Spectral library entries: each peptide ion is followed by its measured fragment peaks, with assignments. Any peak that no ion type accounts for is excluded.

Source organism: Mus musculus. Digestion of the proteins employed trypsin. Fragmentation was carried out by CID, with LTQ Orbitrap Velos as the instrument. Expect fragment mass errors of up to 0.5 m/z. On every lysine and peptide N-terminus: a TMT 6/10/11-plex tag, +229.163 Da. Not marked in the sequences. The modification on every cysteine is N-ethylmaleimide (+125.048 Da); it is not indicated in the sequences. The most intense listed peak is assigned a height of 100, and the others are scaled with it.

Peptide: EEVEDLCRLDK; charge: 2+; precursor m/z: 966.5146
376.39:31 y1
488.38:10 b2
716.40:18 b4
722.96:19 y9++
778.91:73 b10++
787.45:23 y10++
831.34:67 b5
832.27:12 b5 isotope
957.67:58 p-H2O++
1101.53:69 y6
1102.54:16 y6 isotope
1216.65:16 y7
1328.56:10 b8
1444.73:14 y9
1556.68:100 b10
1557.71:11 b10 isotope
Confidence: almost certain, 99%